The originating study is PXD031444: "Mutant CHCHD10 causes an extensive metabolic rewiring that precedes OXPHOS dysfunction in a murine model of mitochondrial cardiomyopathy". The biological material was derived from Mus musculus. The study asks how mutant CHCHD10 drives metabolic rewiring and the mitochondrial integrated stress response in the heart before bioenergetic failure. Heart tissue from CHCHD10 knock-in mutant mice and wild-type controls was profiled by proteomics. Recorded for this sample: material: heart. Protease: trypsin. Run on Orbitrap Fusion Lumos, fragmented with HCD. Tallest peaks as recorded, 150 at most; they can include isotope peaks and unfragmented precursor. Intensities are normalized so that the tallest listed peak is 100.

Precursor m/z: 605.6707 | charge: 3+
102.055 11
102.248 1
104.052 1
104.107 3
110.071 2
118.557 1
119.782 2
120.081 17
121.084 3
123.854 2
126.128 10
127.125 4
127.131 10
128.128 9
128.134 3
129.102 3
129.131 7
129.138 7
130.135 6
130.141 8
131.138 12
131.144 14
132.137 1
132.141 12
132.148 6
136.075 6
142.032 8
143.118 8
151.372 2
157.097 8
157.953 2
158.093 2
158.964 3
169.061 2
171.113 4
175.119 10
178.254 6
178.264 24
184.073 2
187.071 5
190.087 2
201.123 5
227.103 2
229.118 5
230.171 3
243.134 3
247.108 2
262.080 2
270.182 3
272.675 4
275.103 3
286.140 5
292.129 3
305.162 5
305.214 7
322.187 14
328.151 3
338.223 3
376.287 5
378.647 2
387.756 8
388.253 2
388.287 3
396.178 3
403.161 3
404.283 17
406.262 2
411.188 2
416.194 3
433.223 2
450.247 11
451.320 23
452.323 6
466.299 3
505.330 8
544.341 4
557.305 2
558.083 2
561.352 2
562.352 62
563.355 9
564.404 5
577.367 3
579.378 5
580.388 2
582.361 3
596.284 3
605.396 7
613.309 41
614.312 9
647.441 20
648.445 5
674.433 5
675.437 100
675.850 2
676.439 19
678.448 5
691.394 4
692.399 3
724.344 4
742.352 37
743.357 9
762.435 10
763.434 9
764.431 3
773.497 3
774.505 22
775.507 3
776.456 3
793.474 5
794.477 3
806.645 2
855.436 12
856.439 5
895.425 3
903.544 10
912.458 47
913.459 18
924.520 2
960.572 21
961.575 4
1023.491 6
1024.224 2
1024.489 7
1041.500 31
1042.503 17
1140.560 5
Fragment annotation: 175.119 y1 +R; 322.187 y2 +F; 450.247 y3 +Q; 613.309 y4 +Y; 742.352 y5 +E; 855.436 y6 +L; 912.458 y7 +G; 1041.500 y8 +E; 1140.560 y9 +V; 404.283 b1 +(tmtpro)-V; 505.330 b2 +T; 562.352 b3 +G; 675.437 b4 +L; 774.505 b5 +V; 903.544 b6 +E; 960.572 b7 +G; 158.093 y1-NH3; 305.162 y2-NH3; 433.223 y3-NH3; 596.284 y4-NH3; 724.344 y5-H2O; 895.425 y7-NH3; 1023.491 y8-H2O; 544.341 b3-H2O; 376.287 a1; 647.441 a4; 143.118 int GL-CO; 169.061 int EG-H2O; 171.113 int GL; 187.071 int EG; 201.123 int VE-CO; 229.118 int VE; 243.134 int LE; 270.182 int GLV; 286.140 int VEG; 292.129 int YQ; 102.055 immonium E; 120.081 immonium F; 136.075 immonium Y; 305.214 tag ion; 126.128 reporter ion; 127.125 reporter ion; 127.131 reporter ion; 128.128 reporter ion; 128.134 reporter ion; 129.131 reporter ion; 129.138 reporter ion; 130.135 reporter ion; 130.141 reporter ion; 131.138 reporter ion; 131.144 reporter ion; 132.137 reporter ion; 132.141 reporter ion; 132.148 reporter ion; 121.084 immonium F isotope; 563.355 b3 isotope; 614.312 y4 isotope; 648.445 a4 isotope; 676.439 b4 isotope; 743.357 y5 isotope; 775.507 b5 isotope; 856.439 y6 isotope; 913.459 y7 isotope; 961.575 b7 isotope; 1024.489 y8-H2O isotope; 1042.503 y8 isotope
Possible identities:
#1 (tmtpro)-VTGLVEGLEYQFR (confidence 0.99)
Molecular formula: C77[13C]7H132N18[15N]2O24
Calculated mass: 1813.9899 Da
Explained intensity: 76%
Species: Mus musculus
Observed mass: 1813.990 Da
Order not fixed by the main ion series: none